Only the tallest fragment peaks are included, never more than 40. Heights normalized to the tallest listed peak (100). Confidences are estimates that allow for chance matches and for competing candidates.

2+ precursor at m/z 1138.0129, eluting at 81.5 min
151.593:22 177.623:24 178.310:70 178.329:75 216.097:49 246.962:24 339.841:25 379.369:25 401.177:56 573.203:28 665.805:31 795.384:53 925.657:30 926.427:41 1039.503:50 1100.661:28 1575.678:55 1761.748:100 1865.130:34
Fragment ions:
  216.097 b2
  401.177 b4
  795.384 y6
  926.427 y7
  1039.503 y8
  1575.678 y12
  1761.748 y13
Peptide candidates: {"SQNALWDEEYLMYEEVQK": 0.90}
PTMs: none | Calculated mass: 2274.0151 Da | Cleavages seen: 7 of 17 | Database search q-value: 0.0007 | Order taken from the database: S1-Q2, N3-A4, D7-Y10, Y13-K18

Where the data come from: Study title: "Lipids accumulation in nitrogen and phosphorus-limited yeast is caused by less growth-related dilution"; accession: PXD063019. The study's record names Yarrowia lipolytica and Rhodotorula toruloides. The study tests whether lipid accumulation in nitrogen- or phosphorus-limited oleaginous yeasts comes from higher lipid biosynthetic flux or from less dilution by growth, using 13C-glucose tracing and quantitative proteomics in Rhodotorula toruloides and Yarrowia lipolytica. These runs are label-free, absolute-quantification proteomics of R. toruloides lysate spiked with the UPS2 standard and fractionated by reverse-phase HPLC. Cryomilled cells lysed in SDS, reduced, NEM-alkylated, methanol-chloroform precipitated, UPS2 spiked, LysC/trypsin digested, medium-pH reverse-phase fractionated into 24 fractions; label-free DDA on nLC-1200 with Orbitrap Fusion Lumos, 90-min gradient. The sample: strain: IFO0880; material: cells; method: label-free data-dependent acquisition, Orbitrap Fusion Lumos. For digestion, trypsin was used. Fragmentation type: HCD.